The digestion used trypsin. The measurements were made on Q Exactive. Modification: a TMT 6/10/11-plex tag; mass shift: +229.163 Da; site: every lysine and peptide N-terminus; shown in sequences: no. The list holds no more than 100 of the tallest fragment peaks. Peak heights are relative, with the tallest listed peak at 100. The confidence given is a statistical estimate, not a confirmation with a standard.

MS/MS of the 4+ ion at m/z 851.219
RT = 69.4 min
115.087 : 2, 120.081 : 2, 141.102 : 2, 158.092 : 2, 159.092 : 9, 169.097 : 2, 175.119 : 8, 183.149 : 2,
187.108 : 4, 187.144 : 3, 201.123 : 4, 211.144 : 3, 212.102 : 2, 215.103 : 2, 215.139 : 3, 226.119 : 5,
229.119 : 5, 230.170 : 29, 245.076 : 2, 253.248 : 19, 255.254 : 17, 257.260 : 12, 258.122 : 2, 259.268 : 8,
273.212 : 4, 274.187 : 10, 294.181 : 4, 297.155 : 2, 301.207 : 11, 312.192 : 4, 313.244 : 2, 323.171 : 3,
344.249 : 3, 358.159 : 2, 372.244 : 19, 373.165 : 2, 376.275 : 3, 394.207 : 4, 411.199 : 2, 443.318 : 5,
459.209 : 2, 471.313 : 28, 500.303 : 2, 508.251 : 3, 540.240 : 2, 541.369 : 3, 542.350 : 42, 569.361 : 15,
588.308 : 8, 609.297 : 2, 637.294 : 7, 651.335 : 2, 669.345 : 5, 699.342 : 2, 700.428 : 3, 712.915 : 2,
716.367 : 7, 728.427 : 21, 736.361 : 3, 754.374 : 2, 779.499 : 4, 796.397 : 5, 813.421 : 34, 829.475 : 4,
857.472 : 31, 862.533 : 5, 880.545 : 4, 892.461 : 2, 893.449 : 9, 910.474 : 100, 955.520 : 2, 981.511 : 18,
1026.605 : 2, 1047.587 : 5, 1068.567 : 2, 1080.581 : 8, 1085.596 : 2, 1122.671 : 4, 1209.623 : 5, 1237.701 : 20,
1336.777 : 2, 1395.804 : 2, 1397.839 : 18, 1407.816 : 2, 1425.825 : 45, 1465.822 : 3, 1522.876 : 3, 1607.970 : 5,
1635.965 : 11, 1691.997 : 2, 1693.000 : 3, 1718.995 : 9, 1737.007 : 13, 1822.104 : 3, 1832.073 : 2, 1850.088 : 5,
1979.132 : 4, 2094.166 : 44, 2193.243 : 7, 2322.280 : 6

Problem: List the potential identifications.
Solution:
1. AAVAWEPNKPLTIEDVEVAPPQANEVR	confident

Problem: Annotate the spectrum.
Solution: {"141.102": "internal AP-CO", "158.092": "y1-NH3", "159.092": "imm W", "169.097": "internal AP", "175.119": "y1", "183.149": "internal PL-CO", "187.108": "internal DV-CO", "187.144": "internal LT-CO", "201.123": "internal VE-CO", "211.144": "internal PL", "212.102": "internal PN", "215.103": "internal DV", "215.139": "internal LT", "226.119": "internal PQ", "229.119": "internal VE", "230.170": "intact tag", "245.076": "internal ED", "258.122": "internal AW", "273.212": "a1", "274.187": "y2", "294.181": "internal PLT-H2O", "297.155": "internal PQA", "301.207": "b1", "312.192": "internal PLT", "323.171": "internal PPQ", "344.249": "a2", "358.159": "internal IED", "372.244": "b2", "394.207": "internal APPQ", "411.199": "internal PQAN", "443.318": "a3", "459.209": "internal TIED", "471.313": "b3", "508.251": "internal PPQAN", "540.240": "internal PQANE", "542.350": "b4", "569.361": "internal PNK", "588.308": "y5", "637.294": "internal PPQANE", "669.345": "internal PLTIED", "699.342": "y6-NH3", "716.367": "y6", "728.427": "b5", "779.499": "internal PNKPL", "796.397": "y7-NH3", "813.421": "y7", "829.475": "a6", "857.472": "b6", "880.545": "internal PNKPLT", "892.461": "y8-H2O", "893.449": "y8-NH3", "910.474": "y8", "981.511": "y9", "1047.587": "b15++", "1068.567": "b8", "1080.581": "y10", "1209.623": "y11", "1397.839": "a9", "1407.816": "b9-H2O", "1425.825": "b9", "1522.876": "b10", "1607.970": "a11", "1635.965": "b11", "1718.995": "b12-H2O", "1737.007": "b12", "1822.104": "a13", "1832.073": "b13-H2O", "1850.088": "b13", "1979.132": "b14", "2094.166": "b15", "2193.243": "b16", "2322.280": "b17"}

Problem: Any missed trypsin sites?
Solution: None were missed.

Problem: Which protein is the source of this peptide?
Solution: Alcohol dehydrogenase class-3 (P80572, Pisum sativum), residues 11 to 37; the same sequence is also encoded elsewhere (other genes: 1).

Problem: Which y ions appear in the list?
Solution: y1, y2, y5, y6, y7, y8, y9, y10 and y11.